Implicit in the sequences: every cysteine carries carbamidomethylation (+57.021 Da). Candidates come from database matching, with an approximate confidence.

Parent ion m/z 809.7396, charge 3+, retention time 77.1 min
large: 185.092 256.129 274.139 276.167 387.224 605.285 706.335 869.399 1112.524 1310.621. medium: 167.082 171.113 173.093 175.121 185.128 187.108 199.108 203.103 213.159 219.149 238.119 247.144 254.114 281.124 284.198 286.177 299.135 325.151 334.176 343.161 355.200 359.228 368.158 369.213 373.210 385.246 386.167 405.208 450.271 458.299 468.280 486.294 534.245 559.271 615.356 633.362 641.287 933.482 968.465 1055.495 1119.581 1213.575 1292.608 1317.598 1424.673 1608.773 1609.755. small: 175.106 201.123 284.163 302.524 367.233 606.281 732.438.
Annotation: 175.121: y1+ +R | 276.167: y2+ +T | 405.208: y3+ +E | 534.245: y4+ +E | 605.285: y5+ +A | 706.335: y6+ +T | 869.399: y7+ +Y | 968.465: y8+ +V | 1055.495: y9+ +S | 1112.524: y10+ +G | 1213.575: y11+ +T | 1310.621: y12+ +P | 1424.673: y13+ +N | 1608.773: y15+ +PS | 203.103: b2+ +TT | 274.139: b3+ +A | 387.224: b4+ +L | 486.294: b5+ +V | 633.362: b6+ +F | 732.438: b7+ +V | 1292.608: y12-H2O+ | 185.092: b2-H2O+ | 256.129: b3-H2O+ | 369.213: b4-H2O+ | 468.280: b5-H2O+ | 615.356: b6-H2O+ | 175.106: a2+ | 359.228: a4+ | 458.299: a5+ | 171.113: internal-PT-CO | 173.093: internal-TA | 185.128: internal-AL | 187.108: internal-VS | 199.108: internal-PT | 213.159: internal-LV | 219.149: internal-VF-CO | 247.144: internal-VF | 281.124: internal-PSN-H2O | 284.163: internal-VSP | 284.198: internal-ALV | 286.177: internal-TAL | 299.135: internal-PSN | 334.176: internal-FVS | 343.161: internal-PTGS | 385.246: internal-TALV | 386.167: internal-SPSN
Best match: TTALVFVSPSNPTGSVYTAEETR
Probability: 0.99
Calculated monoisotopic mass: 2426.1965 Da | Mass error: +0.2 ppm | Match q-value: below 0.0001 | Measured neutral mass: 2426.197 Da

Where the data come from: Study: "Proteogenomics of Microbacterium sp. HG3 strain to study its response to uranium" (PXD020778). Material from Microbacterium sp. was analysed. The enzyme used for digestion was trypsin. The spectra were recorded on Q Exactive HF.